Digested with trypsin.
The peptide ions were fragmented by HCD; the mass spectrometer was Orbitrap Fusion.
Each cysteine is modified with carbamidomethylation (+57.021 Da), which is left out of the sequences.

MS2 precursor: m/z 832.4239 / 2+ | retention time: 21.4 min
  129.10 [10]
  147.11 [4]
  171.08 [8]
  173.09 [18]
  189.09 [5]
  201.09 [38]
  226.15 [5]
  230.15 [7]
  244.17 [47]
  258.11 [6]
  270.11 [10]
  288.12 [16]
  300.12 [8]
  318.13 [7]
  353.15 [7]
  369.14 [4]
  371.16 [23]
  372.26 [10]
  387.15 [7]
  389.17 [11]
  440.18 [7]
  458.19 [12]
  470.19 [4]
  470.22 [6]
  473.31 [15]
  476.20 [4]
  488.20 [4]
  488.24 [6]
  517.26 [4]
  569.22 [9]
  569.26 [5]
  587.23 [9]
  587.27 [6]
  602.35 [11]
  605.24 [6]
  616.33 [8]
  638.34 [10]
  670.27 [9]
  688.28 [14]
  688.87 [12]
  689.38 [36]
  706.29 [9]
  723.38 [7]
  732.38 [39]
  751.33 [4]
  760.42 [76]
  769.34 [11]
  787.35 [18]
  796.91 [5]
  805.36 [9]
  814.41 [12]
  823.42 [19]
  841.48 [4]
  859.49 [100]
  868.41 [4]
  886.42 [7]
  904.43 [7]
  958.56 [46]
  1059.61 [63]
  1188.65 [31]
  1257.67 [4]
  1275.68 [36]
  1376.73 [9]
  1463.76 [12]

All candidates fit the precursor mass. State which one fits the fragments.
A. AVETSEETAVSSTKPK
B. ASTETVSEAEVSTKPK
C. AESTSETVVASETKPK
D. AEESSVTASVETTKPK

C - AESTSETVVASETKPK. Matching the b and y ions to the spectrum gives 6 for A, 10 for B, 26 for C and 8 for D.

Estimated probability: 99%
Fragment matches: 129.10 -> y1-H2O, 147.11 -> y1, 171.08 -> internal-ST-H2O, 173.09 -> a2, 189.09 -> internal-ST, 201.09 -> b2, 226.15 -> y2-H2O, 230.15 -> internal-TK, 244.17 -> y2, 270.11 -> b3-H2O, 288.12 -> b3, 300.12 -> internal-EST-H2O, 318.13 -> internal-EST, 371.16 -> b4-H2O, 372.26 -> y3, 389.17 -> b4, 458.19 -> b5-H2O, 473.31 -> y4, 476.20 -> b5, 587.23 -> b6-H2O, 602.35 -> y5, 605.24 -> b6, 638.34 -> y12^2, 688.28 -> b7-H2O, 688.87 -> y13^2, 689.38 -> y6, 706.29 -> b7, 723.38 -> y14-H2O^2, 732.38 -> y14^2, 760.42 -> y7, 787.35 -> b8-H2O, 796.91 -> y15^2, 805.36 -> b8, 823.42 -> p-H2O^2, 841.48 -> y8-H2O, 859.49 -> y8, 886.42 -> b9-H2O, 904.43 -> b9, 958.56 -> y9, 1059.61 -> y10, 1188.65 -> y11, 1257.67 -> y12-H2O, 1275.68 -> y12, 1376.73 -> y13, 1463.76 -> y14